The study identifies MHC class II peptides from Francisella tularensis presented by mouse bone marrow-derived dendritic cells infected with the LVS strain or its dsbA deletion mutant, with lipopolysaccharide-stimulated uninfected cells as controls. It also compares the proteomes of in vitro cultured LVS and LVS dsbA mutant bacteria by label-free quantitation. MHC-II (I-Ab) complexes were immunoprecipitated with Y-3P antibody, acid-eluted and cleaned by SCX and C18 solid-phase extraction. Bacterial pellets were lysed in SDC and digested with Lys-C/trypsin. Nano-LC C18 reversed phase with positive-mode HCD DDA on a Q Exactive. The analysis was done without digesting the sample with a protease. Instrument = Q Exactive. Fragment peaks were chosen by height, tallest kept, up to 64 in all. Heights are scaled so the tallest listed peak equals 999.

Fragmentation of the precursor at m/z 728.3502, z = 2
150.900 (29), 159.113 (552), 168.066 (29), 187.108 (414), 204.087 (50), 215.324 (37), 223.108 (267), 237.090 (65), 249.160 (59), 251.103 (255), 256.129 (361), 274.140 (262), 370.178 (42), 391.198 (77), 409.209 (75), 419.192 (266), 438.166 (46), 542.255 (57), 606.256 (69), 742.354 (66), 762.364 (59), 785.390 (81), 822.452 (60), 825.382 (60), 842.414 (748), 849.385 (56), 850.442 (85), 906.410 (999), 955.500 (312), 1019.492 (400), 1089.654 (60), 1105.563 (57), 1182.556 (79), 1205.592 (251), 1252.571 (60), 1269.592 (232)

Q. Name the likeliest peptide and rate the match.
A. SVSYIGSRPASNM[+15.9949]A
How sure: 99%

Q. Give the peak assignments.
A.
a2+	159.11
b2+	187.11
int. SY-CO	223.11
y2+	237.09
int. SY	251.10
b3-H2O+	256.13
b3+	274.14
b4-H2O+	419.19
y4+	438.17
y6-CH4SO+	542.26
y6+	606.26
y7+	762.36
y8-CH4SO+	785.39
a8+	822.45
y9-CH4SO+	842.41
y8+	849.39
b8+	850.44
y9+	906.41
y10-CH4SO+	955.50
y10+	1019.49
b11+	1105.56
y11+	1182.56
y12-CH4SO+	1205.59
y12-NH3+	1252.57
y12+	1269.59